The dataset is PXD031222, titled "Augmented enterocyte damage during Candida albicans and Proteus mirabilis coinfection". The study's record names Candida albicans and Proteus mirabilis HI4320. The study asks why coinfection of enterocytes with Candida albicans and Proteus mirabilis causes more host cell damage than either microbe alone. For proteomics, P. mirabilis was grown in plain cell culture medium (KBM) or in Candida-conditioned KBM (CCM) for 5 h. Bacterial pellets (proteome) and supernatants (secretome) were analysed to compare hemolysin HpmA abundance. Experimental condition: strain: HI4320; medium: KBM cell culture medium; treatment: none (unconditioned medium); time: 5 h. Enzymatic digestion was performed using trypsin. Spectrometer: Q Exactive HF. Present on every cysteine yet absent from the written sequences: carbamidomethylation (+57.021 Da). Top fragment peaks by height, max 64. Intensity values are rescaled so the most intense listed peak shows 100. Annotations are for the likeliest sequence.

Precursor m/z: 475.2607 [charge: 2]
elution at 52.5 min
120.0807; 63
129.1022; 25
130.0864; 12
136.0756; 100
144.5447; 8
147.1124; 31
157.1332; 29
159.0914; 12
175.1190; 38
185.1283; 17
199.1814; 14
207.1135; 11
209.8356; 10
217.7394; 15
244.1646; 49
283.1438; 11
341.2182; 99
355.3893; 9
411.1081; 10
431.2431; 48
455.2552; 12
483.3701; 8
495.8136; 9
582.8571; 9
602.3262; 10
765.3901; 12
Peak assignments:
120.0807: immonium F
129.1022: y1-H2O
130.0864: y1-NH3
136.0756: immonium Y
147.1124: y1
157.1332: a2
185.1283: b2
244.1646: y2
341.2182: y3
455.2552: y4
602.3262: y5
765.3901: y6
Sequences that fit:
1) LAYFNPPK	99%
Mods: none | Backbone bonds with an ion: 6 of 7 | Taxon: Proteus mirabilis | Order not shown by the fragments: L1-A2